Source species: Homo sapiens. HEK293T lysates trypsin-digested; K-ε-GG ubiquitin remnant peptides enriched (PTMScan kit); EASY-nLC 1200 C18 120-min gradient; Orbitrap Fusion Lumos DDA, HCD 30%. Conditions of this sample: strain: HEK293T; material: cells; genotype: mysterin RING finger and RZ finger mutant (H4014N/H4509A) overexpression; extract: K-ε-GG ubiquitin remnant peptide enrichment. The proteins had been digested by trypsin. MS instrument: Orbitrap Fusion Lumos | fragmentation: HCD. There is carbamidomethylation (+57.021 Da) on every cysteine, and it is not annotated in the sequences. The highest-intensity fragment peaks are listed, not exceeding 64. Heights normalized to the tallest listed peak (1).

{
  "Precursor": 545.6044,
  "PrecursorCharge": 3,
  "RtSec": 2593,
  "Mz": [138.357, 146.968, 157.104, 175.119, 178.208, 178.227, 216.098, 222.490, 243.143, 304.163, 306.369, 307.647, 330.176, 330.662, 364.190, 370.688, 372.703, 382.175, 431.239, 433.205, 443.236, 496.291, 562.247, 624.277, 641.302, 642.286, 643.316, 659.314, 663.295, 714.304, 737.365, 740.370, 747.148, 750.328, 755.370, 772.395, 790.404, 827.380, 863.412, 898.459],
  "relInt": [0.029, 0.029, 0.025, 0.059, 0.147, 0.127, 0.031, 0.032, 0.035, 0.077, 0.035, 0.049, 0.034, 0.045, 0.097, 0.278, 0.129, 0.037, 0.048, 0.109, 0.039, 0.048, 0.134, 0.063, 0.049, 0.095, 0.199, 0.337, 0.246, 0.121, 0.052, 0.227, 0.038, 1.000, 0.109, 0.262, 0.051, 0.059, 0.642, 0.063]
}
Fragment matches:
| m/z | ion |
|---|---|
| 175.119 | y1 |
| 216.098 | SQ internal |
| 304.163 | y2 |
| 330.176 | b2 |
| 433.205 | y3 |
| 562.247 | y4 |
| 641.302 | b5-18 |
| 642.286 | b5-17 |
| 659.314 | b5 |
| 663.295 | y5 |
| 750.328 | y6 |
| 755.370 | b6-17 |
| 772.395 | b6 |
| 863.412 | y7 |
Match: SK(gg)SQNILSTEEER [very high]
Modifications: a diglycine remnant of ubiquitin on K2; Precursor mass error: +0.4 ppm; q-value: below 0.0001; Protein: MFS-type transporter SLC18B1 (SLC18B1, Q6NT16); Residues whose order the peaks leave open: S1-K2, S3-N5